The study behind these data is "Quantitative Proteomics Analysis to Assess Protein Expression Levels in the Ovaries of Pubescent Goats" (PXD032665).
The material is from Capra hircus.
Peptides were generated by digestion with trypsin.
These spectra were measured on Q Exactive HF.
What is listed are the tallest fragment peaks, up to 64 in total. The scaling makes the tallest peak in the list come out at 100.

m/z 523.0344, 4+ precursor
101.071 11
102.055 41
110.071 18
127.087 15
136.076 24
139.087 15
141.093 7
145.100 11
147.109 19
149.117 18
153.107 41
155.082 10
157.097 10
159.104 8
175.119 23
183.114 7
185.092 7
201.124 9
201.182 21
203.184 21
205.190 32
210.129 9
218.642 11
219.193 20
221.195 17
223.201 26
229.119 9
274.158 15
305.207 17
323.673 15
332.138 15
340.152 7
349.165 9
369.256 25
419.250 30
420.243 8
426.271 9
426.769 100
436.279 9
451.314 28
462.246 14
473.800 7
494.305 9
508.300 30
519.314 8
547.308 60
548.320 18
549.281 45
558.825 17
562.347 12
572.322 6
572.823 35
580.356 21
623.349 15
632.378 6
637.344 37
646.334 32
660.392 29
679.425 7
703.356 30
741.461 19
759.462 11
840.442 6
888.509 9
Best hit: [+304.2054]-K[+304.2054]DYEEIGPSIC[+71.0371]R [good]
Modifications: an iTRAQ 8-plex tag on the N-terminus, an iTRAQ 8-plex tag on K1 and propionamide on C11
Explained intensity: 39%
Bonds covered: 11 of 11
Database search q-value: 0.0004
Taxon: Capra hircus
Precursor neutral mass: 2088.108 Da
Order not fixed by the main ion series: none
Peak labels: y1 (175.119); y2 (349.165); y3 (462.246); y4 (549.281); y5 (646.334); y5++ (323.673); y6 (703.356); b1++ (369.256); b2++ (426.769); b3++ (508.300); b4++ (572.823); b5++ (637.344); y2-NH3 (332.138); imm E (102.055); imm Y (136.076)